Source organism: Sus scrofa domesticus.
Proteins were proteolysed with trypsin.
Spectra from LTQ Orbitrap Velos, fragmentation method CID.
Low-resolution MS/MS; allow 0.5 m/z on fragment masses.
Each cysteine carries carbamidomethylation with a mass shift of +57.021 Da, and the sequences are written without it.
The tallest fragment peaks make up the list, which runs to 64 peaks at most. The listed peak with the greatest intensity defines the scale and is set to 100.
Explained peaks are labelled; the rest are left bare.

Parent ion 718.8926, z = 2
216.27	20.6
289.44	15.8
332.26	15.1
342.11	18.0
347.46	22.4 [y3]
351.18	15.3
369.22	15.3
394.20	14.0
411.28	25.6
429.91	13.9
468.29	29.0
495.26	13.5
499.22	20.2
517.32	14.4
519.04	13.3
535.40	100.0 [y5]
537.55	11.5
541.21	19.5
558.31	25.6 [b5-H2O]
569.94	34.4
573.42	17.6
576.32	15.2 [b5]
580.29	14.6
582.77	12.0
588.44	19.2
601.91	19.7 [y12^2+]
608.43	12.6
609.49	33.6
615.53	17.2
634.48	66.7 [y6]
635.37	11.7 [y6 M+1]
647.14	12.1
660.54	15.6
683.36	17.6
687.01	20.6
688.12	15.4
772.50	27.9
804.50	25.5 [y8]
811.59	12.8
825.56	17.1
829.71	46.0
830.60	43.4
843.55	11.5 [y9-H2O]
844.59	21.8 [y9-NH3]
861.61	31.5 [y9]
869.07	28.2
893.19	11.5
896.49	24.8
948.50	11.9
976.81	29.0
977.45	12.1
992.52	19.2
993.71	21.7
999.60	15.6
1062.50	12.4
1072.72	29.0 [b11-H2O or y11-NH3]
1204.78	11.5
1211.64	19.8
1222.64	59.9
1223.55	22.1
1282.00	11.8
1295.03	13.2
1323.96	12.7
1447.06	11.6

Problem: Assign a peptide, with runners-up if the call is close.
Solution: SFILDGVAVSTTAR, probability 98%

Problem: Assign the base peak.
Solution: The m/z 535.40 peak is y5, meaning the last 5 residues (STTAR), charge 1+.

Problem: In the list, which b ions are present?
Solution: b5.